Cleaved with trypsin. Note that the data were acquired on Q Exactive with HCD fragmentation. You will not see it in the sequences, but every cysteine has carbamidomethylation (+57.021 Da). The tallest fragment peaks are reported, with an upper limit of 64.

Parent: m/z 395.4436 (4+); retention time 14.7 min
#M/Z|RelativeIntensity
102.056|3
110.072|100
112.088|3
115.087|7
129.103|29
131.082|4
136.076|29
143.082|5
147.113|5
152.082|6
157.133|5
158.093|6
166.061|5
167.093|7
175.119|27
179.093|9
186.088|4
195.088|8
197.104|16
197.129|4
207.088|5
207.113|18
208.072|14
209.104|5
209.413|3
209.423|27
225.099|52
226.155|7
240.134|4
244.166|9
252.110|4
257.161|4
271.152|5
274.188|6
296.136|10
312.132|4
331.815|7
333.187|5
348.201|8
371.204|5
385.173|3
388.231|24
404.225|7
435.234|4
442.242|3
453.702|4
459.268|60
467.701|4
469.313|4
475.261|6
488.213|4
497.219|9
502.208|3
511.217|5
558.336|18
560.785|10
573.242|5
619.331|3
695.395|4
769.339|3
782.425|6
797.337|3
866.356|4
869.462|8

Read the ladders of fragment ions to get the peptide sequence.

Precursor at m/z 395.4436 and 4+, hence neutral mass 1577.745 Da.

y ladder, starting at 19.018 for water plus a proton, read from the C-terminus:
y1 175.119: +156.101 = R
y2 274.188: +99.069 = V
y3 388.231: +114.043 = N
y4 459.268: +71.037 = A
y5 558.336: +99.068 = V
y6 695.395: +137.059 = H
y7 782.425: +87.030 = S
y8 869.462: +87.037 = S
From the last y ion to the whole peptide (MH+): 709.29 = a gap of unknown composition

For the b series, read from the N-terminus and start from a proton (1.007):
b2 225.099: +224.092 = perhaps H + S (order unknown)
b3 296.136: +71.037 = A
b(n) 573.242: +277.106 = perhaps N + Y (order unknown)
b(n) 797.337: +224.095 = perhaps H + S (order unknown)

b 573.242 plus y 869.462 differs from the neutral mass plus two protons by 137.06 = H

The steps fix [224.092]A[277.106]HSSHVANVR, where a mass stands for residues that they leave open.

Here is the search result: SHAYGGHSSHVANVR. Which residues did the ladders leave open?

224.092 = SH (calculated 224.091)
277.106 = YGG (calculated 277.106)
Whole peptide: calculated 1577.745 Da, measured 1577.745.

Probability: 99%
Matched peaks:
- y1, 175.12
- y2, 274.19
- y3, 388.23
- y4, 459.27
- y5, 558.34
- y6, 695.40
- y6++, 348.20
- y7, 782.43
- y8, 869.46
- y8++, 435.23
- y11++, 560.79
- b2, 225.10
- b3, 296.14
- b6, 573.24
- b8, 797.34
- b10++, 511.22
- y1-NH3, 158.09
- y2-NH3, 257.16
- y3-NH3, 371.20
- y4-NH3, 442.24
- b2-H2O, 207.09
- b9-H2O, 866.36
- b10-H2O++, 502.21
- a2, 197.10
- a8, 769.34
- internal GH-CO, 167.09
- internal AN, 186.09
- internal GH, 195.09
- internal HA, 209.10
- internal GGH, 252.11
- internal HSS, 312.13
- imm. H, 110.07
- imm. R-NH3, 112.09
- imm. Y, 136.08